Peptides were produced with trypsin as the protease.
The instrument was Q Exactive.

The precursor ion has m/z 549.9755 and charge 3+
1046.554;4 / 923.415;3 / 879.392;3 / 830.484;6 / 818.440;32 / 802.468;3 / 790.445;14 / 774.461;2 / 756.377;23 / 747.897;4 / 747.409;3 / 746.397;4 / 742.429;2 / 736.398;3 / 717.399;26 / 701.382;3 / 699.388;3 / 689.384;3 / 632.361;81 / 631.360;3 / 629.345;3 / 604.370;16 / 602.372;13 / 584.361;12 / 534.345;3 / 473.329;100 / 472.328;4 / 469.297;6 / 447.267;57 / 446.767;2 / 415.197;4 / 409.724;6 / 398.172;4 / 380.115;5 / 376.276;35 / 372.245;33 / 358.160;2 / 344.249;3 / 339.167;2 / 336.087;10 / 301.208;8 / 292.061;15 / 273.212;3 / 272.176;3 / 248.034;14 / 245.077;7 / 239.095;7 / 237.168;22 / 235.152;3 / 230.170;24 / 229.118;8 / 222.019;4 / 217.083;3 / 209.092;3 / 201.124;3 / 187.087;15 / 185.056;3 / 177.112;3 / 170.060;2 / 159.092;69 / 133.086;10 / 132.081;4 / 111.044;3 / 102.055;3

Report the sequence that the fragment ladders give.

Precursor neutral mass is 1646.905 Da (m/z 549.9755, charge state 3+).

y series, read from the C-terminus, starting from water plus a proton (19.018):
y1 376.276: +357.258 = K(+229.16)
y2 473.329: +97.053 = P
y3 602.372: +129.043 = E
y4 717.399: +115.027 = D
y5 830.484: +113.085 = L/I
From the final y ion to the whole peptide (MH+): 817.43 = an unread stretch

b series, N-terminal residue first, counted from a proton (1.007):
b1 301.208: +300.201 = A with the terminal +229.16
b2 372.245: +71.037 = A
b3 469.297: +97.052 = P
b4 632.361: +163.064 = Y
b5 818.440: +186.079 = W
b7 1046.554: +228.114 = maybe D + L/I, or E + V; order not shown
Remaining mass between the last b ion and MH+ - H2O: 583.35 = an unread stretch

Match = [TMT6plex]-AAPYWLDEPK[TMT6plex], mass (calc.) = 1646.907 Da. Caveat: nothing in these steps tells L from I.

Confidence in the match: high
Assigned peaks:
376.276: y1
473.329: y2
237.168: y2^2
602.372: y3
717.399: y4
830.484: y5
301.208: b1
372.245: b2
469.297: b3
632.361: b4
818.440: b5
1046.554: b7
584.361: y3-H2O
699.388: y4-H2O
273.212: a1
344.249: a2
604.370: a4
790.445: a5
201.124: internal LD-CO
217.083: internal DE-CO
229.118: internal LD
245.077: internal DE
358.160: internal LDE
415.197: internal WLD
102.055: imm(E)
159.092: imm(W)
230.170: whole tag